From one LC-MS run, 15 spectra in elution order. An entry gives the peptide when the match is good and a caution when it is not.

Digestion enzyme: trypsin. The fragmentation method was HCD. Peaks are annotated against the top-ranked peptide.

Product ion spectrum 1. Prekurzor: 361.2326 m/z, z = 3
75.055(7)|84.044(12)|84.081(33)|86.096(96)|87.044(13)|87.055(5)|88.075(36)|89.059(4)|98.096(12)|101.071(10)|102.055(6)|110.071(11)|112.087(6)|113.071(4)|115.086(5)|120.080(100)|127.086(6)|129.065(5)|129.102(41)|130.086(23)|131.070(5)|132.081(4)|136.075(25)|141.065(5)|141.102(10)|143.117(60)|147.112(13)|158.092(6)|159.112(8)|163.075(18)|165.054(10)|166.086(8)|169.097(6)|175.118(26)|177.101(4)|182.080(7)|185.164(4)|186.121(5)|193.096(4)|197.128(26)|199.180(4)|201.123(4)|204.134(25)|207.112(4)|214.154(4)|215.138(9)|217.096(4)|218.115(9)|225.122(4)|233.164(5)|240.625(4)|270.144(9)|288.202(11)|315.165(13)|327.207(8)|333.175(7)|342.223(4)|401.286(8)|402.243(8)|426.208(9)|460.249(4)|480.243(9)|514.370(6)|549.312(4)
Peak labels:
175.118  y1
288.202  y2
401.286  y3
514.370  y4
342.223  b2
158.092  y1-NH3
84.044  imm E-H2O
86.096  imm L/I
102.055  imm E
112.087  imm R-NH3
Possible sequences: {"RK[+57.0215]PELILR": 0.20, "[+57.0215]-RKPELILR": 0.10, "[+57.0215]-RKPEIILR": 0.10}

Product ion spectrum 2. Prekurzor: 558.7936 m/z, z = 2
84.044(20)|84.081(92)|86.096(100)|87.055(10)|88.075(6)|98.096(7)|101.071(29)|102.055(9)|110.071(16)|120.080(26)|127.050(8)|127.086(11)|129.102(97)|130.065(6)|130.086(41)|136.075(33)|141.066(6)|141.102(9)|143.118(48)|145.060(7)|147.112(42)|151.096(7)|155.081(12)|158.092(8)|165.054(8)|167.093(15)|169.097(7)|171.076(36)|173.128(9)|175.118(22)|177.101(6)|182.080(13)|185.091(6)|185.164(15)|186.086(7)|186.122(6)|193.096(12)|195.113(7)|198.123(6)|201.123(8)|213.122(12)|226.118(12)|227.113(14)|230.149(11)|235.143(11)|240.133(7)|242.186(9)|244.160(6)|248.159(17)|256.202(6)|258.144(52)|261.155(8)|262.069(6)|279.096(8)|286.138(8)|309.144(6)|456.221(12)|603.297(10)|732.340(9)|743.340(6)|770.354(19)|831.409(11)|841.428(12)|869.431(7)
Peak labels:
147.112  y1
248.159  y2
456.221  b4
770.354  b7
869.431  b8
129.102  y1-H2O
130.086  y1-NH3
230.149  y2-H2O
227.113  b2-NH3
841.428  a8
84.081  imm K-NH3
Possible sequences: {"SRPDAWGVTK": 0.80}

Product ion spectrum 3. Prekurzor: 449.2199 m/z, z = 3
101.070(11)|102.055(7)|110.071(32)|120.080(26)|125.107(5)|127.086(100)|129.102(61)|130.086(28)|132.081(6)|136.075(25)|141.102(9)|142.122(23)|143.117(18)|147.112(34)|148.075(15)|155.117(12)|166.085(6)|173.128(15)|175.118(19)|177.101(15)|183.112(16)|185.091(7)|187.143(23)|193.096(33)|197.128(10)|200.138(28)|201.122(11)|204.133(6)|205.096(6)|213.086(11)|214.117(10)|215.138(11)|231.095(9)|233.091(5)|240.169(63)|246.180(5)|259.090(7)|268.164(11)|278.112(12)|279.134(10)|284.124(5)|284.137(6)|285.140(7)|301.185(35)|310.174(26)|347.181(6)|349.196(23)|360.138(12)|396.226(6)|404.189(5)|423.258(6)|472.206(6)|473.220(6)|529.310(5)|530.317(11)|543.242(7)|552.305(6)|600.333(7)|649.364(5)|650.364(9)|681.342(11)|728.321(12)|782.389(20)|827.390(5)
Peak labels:
175.118  y1
472.206  y3
543.242  y4
728.321  y7
827.390  y8
278.112  b2
193.096  a1
101.070  imm Q
110.071  imm H
136.075  imm Y
Possible sequences: {"[+57.0215]-YGLQVGGAAC[+57.0215]HR": 0.40}

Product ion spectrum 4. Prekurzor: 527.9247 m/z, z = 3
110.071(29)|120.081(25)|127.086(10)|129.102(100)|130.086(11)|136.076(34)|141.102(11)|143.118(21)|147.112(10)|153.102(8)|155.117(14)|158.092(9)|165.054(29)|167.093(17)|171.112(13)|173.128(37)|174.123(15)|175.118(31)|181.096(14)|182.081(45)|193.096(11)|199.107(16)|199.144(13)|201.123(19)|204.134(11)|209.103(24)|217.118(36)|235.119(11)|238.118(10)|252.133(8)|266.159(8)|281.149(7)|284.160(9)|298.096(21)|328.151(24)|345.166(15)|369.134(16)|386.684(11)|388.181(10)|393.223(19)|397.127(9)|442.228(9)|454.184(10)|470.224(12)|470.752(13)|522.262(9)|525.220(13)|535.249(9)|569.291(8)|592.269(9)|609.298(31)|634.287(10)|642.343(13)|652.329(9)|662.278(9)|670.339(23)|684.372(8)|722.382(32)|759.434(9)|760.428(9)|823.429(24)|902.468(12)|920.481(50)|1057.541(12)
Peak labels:
175.118  y1
393.223  y3
522.262  y4
609.298  y5
722.382  y6
823.429  y7
920.481  y8
1057.541  y9
454.184  b3
525.220  b4
662.278  b5
158.092  y1-NH3
592.269  y5-NH3
902.468  y8-H2O
129.102  a1
634.287  a5
369.134  int. C[+57.0215]HA
110.071  imm H
120.081  imm F
Possible sequences: {"[+57.0215]-VC[+57.0215]HAHPTLSEAFR": 0.65, "VC[+57.0215]H[+57.0215]AHPTLSEAFR": 0.05}

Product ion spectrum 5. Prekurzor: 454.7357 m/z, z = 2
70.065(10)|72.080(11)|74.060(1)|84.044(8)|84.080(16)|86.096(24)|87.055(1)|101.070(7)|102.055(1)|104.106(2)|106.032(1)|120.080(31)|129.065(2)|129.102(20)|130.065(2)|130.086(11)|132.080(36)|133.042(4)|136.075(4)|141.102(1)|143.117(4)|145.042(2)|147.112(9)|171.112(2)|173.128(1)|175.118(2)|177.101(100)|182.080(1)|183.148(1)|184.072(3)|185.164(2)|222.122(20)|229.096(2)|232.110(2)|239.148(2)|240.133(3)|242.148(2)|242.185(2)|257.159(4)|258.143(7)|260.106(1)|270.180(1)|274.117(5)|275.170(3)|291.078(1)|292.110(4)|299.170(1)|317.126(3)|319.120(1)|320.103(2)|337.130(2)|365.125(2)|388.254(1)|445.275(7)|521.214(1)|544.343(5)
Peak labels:
147.112  y1
275.170  y2
388.254  y3
445.275  y4
544.343  y5
365.125  b2
521.214  b4
129.102  y1-H2O
130.086  y1-NH3
257.159  y2-H2O
258.143  y2-NH3
177.101  a1
337.130  a2
143.117  int. GL-CO
171.112  int. GL
232.110  int. C[+57.0215]V-CO
242.148  int. LQ
260.106  int. C[+57.0215]V
270.180  int. VGL
299.170  int. GLQ
317.126  int. C[+57.0215]VG
72.080  imm V
84.044  imm Q-NH3
84.080  imm K-NH3
86.096  imm L/I
101.070  imm Q
120.080  imm F
133.042  imm C(cam)
Possible sequences: {"[+57.0215]-FC[+57.0215]VGLQK": 0.75}

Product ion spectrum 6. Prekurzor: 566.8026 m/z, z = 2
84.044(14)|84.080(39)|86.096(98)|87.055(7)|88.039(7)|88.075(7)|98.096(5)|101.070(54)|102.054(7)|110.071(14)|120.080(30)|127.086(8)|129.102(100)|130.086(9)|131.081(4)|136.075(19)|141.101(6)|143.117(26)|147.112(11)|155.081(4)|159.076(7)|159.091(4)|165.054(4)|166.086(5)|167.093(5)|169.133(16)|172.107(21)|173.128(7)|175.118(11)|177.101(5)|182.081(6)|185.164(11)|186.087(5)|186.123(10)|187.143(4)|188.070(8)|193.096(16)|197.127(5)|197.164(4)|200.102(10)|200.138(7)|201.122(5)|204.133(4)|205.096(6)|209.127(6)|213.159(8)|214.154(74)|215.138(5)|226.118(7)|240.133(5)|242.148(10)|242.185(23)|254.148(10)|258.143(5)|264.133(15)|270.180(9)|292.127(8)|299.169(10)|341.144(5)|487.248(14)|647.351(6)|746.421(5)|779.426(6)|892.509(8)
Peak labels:
147.112  y1
487.248  y4
242.148  b2
299.169  b3
129.102  y1-H2O
130.086  y1-NH3
101.070  a1
214.154  a2
240.133  int. GVT-H2O
258.143  int. GVT
270.180  int. IGV
341.144  int. PQD
84.044  imm Q-NH3
84.080  imm K-NH3
86.096  imm L/I
88.039  imm D
120.080  imm F
Possible sequences: {"[+57.0215]-AIGVTFPQDK": 0.30}

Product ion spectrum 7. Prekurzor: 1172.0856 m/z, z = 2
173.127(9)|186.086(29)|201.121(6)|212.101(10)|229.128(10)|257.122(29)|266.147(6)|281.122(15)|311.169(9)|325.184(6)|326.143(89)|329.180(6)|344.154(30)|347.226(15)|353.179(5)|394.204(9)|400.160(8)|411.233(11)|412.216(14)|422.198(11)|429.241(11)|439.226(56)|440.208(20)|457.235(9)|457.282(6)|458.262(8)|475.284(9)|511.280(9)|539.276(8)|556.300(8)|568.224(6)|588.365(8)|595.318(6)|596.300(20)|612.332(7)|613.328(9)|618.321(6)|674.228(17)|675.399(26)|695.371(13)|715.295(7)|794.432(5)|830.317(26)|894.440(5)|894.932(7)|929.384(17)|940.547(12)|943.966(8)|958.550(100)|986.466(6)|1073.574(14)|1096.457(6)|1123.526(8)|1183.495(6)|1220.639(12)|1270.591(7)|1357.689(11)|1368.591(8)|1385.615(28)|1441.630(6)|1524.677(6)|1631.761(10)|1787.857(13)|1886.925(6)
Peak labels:
347.226  y3
475.284  y4
588.365  y5
675.399  y6
958.550  y9
1073.574  y10
1220.639  y11
1357.689  y12
1631.761  y14
1787.857  y16
894.440  y16 2+
1886.925  y17
943.966  y17 2+
186.086  b2
257.122  b3
344.154  b4
457.235  b5
556.300  b6
613.328  b7
986.466  b10
1123.526  b11
1270.591  b12
1385.615  b13
458.262  y4-NH3
940.547  y9-H2O
326.143  b4-H2O
439.226  b5-H2O
595.318  b7-H2O
1368.591  b13-NH3
229.128  a3
429.241  a5
173.127  int. SI-CO
201.121  int. SI
311.169  int. SLQ-H2O
329.180  int. SLQ
400.160  int. HFD
612.332  int. PSVSLQ
Possible sequences: {"[+57.0215]-AGASIVGVNC[+57.0215]HFDPSVSLQTVK": 0.70}

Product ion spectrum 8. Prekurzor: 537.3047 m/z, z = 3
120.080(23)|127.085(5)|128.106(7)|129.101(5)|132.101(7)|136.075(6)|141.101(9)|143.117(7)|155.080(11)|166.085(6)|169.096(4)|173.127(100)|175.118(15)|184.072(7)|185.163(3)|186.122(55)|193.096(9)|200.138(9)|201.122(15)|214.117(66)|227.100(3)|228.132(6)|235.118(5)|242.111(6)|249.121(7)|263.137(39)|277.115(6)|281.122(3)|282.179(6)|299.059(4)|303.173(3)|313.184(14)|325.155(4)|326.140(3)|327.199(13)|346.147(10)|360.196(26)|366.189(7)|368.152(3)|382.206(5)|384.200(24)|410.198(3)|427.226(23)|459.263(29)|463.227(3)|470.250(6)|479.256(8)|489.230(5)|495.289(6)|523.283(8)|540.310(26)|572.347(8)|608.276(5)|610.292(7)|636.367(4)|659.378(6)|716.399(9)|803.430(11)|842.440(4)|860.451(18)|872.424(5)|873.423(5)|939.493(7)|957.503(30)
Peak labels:
175.118  y1
303.173  y2
360.196  y3
459.263  y4
572.347  y5
659.378  y6
716.399  y7
803.430  y8
860.451  y9
957.503  y10
479.256  y10 2+
214.117  b2
313.184  b3
427.226  b4
540.310  b5
842.440  y9-H2O
939.493  y10-H2O
470.250  y10-H2O 2+
410.198  b4-NH3
523.283  b5-NH3
636.367  b6-NH3
186.122  a2
127.085  int. PG-CO
155.080  int. PG
173.127  int. SL-CO
200.138  int. NI-CO
201.122  int. SL
228.132  int. NI
242.111  int. PGS
327.199  int. VNI
Possible sequences: {"[+57.0215]-GVVNILPGSGSLVGQR": 0.70}

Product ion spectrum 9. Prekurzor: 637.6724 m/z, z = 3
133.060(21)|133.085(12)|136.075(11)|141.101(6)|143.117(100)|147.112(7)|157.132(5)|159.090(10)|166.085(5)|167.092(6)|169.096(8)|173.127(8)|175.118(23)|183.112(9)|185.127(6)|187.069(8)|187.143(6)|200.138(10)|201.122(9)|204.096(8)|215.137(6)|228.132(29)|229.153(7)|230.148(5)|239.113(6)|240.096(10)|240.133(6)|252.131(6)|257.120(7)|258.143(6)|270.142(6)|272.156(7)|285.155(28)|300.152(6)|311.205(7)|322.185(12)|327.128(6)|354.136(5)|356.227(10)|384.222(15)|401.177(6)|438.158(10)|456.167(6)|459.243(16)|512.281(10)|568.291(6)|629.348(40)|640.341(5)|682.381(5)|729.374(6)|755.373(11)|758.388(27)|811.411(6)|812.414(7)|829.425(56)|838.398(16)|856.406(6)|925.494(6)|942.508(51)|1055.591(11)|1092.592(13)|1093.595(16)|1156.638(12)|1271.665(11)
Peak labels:
175.118  y1
322.185  y2
459.243  y3
629.348  y5
758.388  y6
829.425  y7
942.508  y8
1055.591  y9
1156.638  y10
1271.665  y11
228.132  b2
285.155  b3
384.222  b4
512.281  b5
640.341  b6
856.406  b8
811.411  y7-H2O
838.398  b8-H2O
143.117  a1
200.138  a2
356.227  a4
157.132  int. LA-CO
185.127  int. LA
187.069  int. EG
187.143  int. TI-CO
215.137  int. TI
257.120  int. QQ
300.152  int. EGL
Possible sequences: {"[+57.0215]-IGGVQQDTILAEGLHFR": 0.75}

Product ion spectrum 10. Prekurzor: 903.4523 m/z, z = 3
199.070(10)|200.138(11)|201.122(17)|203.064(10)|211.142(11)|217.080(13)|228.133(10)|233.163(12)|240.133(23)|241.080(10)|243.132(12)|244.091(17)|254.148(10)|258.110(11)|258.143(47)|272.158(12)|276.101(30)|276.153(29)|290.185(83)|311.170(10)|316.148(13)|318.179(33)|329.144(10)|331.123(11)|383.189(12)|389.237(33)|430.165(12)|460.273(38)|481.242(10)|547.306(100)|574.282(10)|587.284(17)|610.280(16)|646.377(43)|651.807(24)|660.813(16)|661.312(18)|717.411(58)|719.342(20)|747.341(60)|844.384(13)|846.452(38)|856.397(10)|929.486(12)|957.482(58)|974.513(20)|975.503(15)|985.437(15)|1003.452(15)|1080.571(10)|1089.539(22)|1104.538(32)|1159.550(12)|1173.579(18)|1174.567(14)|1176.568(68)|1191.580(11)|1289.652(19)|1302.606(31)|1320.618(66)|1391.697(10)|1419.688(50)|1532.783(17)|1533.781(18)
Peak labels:
276.153  y2
389.237  y3
460.273  y4
547.306  y5
646.377  y6
717.411  y7
846.452  y8
974.513  y9
1089.539  y10
1176.568  y11
1289.652  y12
318.179  b2
481.242  b3
610.280  b4
747.341  b5
957.482  b7
1104.538  b8
1191.580  b9
1320.618  b10
660.813  b10 2+
1419.688  b11
1532.783  b12
258.143  y2-H2O
1159.550  y11-NH3
587.284  b9-H2O 2+
1302.606  b10-H2O
651.807  b10-H2O 2+
290.185  a2
929.486  a7
1391.697  a11
199.070  int. SE-H2O
201.122  int. IS
203.064  int. SD
211.142  int. PI
217.080  int. SE
243.132  int. LE
244.091  int. DQ
254.148  int. SAL-H2O
272.158  int. SAL
316.148  int. SEV
329.144  int. QEA
331.123  int. SDQ
574.282  int. PIFSE
661.312  b10 2+ 13C
1533.781  b12 13C
Possible sequences: {"[+57.0215]-LFYEHPIFSEVISDQEAVSALEK": 0.70}

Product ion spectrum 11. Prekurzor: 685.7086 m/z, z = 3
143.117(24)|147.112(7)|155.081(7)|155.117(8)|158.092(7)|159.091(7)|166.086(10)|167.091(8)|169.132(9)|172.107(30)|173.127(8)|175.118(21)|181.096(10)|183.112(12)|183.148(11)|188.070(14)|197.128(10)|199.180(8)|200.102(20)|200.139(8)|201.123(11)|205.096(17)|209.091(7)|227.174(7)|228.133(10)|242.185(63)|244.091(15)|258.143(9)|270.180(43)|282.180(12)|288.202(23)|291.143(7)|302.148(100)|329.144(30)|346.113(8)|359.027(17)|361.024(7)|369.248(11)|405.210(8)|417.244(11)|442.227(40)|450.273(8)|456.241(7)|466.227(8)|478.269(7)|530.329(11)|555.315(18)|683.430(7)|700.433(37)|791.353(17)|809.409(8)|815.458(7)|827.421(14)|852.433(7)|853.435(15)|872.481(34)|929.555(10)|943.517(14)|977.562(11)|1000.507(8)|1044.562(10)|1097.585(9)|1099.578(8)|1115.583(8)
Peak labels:
175.118  y1
288.202  y2
417.244  y3
530.329  y4
700.433  y6
815.458  y7
872.481  y8
943.517  y9
1044.562  y10
200.102  b2
329.144  b3
442.227  b4
555.315  b5
827.421  b8
158.092  y1-NH3
1097.585  y11-H2O
809.409  b8-H2O
172.107  a2
244.091  int. AGD
Possible sequences: {"[+57.0215]-AAELIANSLATAGDGLIELR": 0.75}

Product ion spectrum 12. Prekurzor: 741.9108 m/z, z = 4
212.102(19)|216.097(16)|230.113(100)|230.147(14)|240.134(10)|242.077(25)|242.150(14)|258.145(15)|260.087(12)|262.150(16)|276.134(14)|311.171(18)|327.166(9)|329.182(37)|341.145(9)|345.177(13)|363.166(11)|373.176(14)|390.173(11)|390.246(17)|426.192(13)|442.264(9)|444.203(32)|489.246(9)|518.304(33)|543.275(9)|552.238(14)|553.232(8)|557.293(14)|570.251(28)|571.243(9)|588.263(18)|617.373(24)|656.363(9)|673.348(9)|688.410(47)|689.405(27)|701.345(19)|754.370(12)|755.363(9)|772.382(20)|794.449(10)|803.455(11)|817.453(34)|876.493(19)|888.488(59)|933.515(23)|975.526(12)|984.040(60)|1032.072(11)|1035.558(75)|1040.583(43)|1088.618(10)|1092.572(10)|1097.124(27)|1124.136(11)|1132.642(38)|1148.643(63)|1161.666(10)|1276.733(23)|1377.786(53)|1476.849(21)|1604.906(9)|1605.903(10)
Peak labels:
262.150  y2
390.246  y3
518.304  y4
617.373  y5
688.410  y6
817.453  y7
888.488  y8
1035.558  y9
1148.643  y10
1276.733  y11
1377.786  y12
1476.849  y13
1604.906  y14
876.493  y15 2+
933.515  y16 2+
984.040  y17 2+
656.363  y17 3+
1040.583  y18 2+
1097.124  y19 2+
1132.642  y20 2+
230.113  b2
329.182  b3
588.263  b6
701.345  b7
772.382  b8
794.449  y14-NH3 2+
975.526  y17-NH3 2+
1032.072  y18-NH3 2+
1088.618  y19-NH3 2+
1124.136  y20-NH3 2+
212.102  b2-H2O
311.171  b3-H2O
570.251  b6-H2O
754.370  b8-H2O
673.348  a7
216.097  int. TN
240.134  int. SGI-H2O
242.077  int. DSG-H2O
242.150  int. GIA
258.145  int. SGI
260.087  int. DSG
276.134  int. FQ
363.166  int. TNF
442.264  int. LLTN
489.246  int. NFQV
1605.903  y14 13C
Possible sequences: {"[+57.0215]-TAVDSGIALLTNFQVTKLFAEAVQKSR": 0.60}

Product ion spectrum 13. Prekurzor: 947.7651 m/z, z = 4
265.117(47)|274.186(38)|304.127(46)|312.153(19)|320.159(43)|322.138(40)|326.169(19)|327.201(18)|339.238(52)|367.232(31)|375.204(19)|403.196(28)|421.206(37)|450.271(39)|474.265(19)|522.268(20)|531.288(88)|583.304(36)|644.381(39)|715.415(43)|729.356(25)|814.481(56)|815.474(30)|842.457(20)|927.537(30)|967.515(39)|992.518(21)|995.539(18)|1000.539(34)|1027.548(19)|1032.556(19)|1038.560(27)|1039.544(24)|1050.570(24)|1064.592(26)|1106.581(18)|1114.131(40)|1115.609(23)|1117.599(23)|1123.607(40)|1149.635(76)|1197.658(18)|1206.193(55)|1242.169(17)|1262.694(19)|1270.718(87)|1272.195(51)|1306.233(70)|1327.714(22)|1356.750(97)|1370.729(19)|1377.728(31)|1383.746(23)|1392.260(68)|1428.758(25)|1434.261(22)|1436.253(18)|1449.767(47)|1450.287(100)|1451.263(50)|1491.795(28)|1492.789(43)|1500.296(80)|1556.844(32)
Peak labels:
1027.548  y9
1064.592  y18 2+
1114.131  y19 2+
1149.635  y20 2+
1206.193  y21 2+
1270.718  y22 2+
1306.233  y23 2+
1356.750  y24 2+
1392.260  y25 2+
1449.767  y26 2+
1500.296  y27 2+
1000.539  y27 3+
1556.844  y28 2+
320.159  b3
421.206  b4
842.457  y14-H2O 2+
1197.658  y21-NH3 2+
1383.746  y25-NH3 2+
1491.795  y27-NH3 2+
403.196  b4-H2O
304.127  int. GYT-H2O
322.138  int. GYT
367.232  int. PGVL
583.304  int. PGVLTD
Possible sequences: {"VGYTPGVLTDATAELAVSLLLTTC[+57.0215]RRLPEAIEEVK at M+2": 0.90}
Calculated monoisotopic mass: 3785.0285 Da
Bonds covered: 14 of 34

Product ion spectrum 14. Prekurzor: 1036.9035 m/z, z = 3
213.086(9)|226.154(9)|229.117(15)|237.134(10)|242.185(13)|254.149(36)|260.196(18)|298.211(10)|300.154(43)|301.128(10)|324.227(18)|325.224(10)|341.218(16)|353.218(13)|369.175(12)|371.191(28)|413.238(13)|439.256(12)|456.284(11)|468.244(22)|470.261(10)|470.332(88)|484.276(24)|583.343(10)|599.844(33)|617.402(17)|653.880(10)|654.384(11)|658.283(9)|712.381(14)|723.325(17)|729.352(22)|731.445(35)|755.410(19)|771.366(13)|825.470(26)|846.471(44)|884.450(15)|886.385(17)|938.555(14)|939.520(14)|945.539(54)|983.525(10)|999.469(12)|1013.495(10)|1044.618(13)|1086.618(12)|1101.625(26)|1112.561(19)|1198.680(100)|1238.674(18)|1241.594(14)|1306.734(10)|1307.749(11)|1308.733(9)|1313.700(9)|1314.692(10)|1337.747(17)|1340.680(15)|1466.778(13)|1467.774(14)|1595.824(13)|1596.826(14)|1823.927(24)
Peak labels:
300.154  b3
413.238  b4
712.381  b7
825.470  b8
938.555  b9
Possible sequences: {"AVEILADIIQNSTLGEAEIERERGVILR at M+1": 0.50, "AVEILADIIQN[+0.9840]STLGEAEIERERGVILR": 0.05}

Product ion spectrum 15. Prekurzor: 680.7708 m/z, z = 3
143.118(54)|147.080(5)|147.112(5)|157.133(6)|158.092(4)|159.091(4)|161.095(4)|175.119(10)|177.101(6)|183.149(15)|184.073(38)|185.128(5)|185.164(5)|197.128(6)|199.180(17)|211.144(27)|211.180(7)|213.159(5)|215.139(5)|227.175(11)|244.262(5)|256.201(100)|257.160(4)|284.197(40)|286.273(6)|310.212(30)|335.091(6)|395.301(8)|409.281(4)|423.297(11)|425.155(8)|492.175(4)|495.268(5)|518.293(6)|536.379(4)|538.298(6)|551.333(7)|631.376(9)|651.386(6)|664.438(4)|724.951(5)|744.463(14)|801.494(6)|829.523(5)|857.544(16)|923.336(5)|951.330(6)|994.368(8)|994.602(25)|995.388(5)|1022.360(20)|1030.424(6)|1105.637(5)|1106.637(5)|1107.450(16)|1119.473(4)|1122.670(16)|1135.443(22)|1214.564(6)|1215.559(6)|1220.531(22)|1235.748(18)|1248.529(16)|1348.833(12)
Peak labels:
175.119  y1
518.293  y4
631.376  y5
744.463  y6
857.544  y7
994.602  y8
1122.670  y9
1235.748  y10
1348.833  y11
829.523  y14 2+
284.197  b2
158.092  y1-NH3
1105.637  y9-NH3
143.118  a1
256.201  a2
183.149  int. PL-CO
185.164  int. LV-CO
197.128  int. VP
199.180  int. LL-CO
211.144  int. PL
213.159  int. LV
215.139  int. LT
227.175  int. LL
310.212  int. LVP
409.281  int. VPLV
423.297  int. LVPL
536.379  int. PLVLL
664.438  int. PLVLLQ
1106.637  y9-NH3 13C
Possible sequences: {"[+57.0215]-LLVPLVLLQHLLLELTR": 0.65}